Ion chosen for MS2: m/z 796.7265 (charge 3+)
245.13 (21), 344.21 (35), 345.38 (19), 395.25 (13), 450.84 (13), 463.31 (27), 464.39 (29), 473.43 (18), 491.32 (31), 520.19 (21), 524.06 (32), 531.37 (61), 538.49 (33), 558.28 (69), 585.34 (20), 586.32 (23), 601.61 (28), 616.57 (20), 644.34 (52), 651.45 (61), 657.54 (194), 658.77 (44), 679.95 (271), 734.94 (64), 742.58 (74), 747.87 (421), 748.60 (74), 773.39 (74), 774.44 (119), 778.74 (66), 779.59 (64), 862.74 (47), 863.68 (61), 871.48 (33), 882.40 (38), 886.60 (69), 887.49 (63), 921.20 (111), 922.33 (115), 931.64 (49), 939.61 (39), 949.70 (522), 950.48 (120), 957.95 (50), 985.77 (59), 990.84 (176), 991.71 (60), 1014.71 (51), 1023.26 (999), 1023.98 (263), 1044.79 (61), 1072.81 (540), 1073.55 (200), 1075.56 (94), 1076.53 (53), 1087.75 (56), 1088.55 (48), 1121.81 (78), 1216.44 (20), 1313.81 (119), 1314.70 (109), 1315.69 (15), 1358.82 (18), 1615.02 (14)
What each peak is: y3 (395.25), y4 (558.28), y6 (774.44), y9 (1087.75), y11 (1313.81), y11 2+ (657.54), y14 2+ (871.48), y15 2+ (921.20), y16 2+ (949.70), y17 2+ (1023.26), y18 2+ (1072.81), y19 3+ (747.87), b2 (245.13), b3 (344.21), b4 (491.32), b9 (1075.56), b11 2+ (651.45), b14 (1615.02), a4 (463.31), b9 iso1 (1076.53), y9 iso1 (1088.55), y11 iso1 (1314.70)
Rank 1: FPVFGVQYHPESILSEYGYR (very strong)
Modified residues: none
Theoretical neutral mass: 2387.1586 Da
Precursor error: -0.4 ppm
Matched intensity: 57%
Backbone bonds with an ion: 11 of 19
Protein: Para-aminobenzoate synthase component II (pabA, A0A0H3K6Q7)
Protein positions: 161-180
Residues the ladder does not order: Q7-H9, P10-E11, S12-L14, S15-E16, G18-R20

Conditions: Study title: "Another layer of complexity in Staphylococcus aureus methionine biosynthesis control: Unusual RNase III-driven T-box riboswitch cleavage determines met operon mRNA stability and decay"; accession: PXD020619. The sample material stems from Staphylococcus aureus subsp. aureus str. Newman. The sample: strain: Newman; material: cells; medium: chemically defined medium without methionine; treatment: methionine addition after methionine deprivation; dose: 10 mM methionine. The protein sample was treated with trypsin for digestion. The fragment scans are low resolution (about ±0.5 m/z).